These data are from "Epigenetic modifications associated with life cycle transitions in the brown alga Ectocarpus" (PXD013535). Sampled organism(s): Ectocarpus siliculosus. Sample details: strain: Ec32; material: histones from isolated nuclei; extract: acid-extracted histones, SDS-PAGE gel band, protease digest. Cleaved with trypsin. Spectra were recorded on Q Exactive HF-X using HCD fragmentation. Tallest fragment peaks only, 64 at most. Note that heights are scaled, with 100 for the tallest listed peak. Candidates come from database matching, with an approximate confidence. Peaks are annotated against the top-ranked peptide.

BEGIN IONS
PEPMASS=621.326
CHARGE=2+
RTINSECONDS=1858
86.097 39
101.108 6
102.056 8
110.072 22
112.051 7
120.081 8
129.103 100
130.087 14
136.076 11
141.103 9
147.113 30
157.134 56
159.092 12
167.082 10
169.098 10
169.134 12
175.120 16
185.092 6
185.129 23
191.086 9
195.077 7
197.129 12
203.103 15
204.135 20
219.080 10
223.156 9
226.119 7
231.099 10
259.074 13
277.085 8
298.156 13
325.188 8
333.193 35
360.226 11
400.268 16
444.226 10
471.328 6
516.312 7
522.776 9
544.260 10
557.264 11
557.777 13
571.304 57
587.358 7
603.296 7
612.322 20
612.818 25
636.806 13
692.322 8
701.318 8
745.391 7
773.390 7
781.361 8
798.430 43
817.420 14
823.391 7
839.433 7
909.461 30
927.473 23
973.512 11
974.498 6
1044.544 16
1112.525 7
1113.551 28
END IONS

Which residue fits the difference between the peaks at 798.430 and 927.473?
The interval measures 129.043 and matches glutamate (E), residue mass 129.043.

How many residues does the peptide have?
It contains 9 residues.

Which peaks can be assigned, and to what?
{"y1-H2O": 129.103, "y6": 798.430, "y2": 333.193, "y1": 147.113, "b7": 909.461, "y8": 1113.551, "parent-NH3^2": 612.818, "y7": 927.473, "parent-H2O^2": 612.322, "y1-NH3": 130.087, "b2-NH3": 298.156, "Imm-W": 159.092, "b3": 444.226, "Imm-E": 102.056, "a1": 101.108}

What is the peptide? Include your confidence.
KWEPRPDWK (confidence 0.99)

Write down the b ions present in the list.
b3 and b7.

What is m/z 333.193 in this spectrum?
Ion: y2. m/z: 333.193. Corresponds to the last 2 residues (WK), charge 1+.

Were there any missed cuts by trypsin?
No cut occurred after K1, so the count is 1.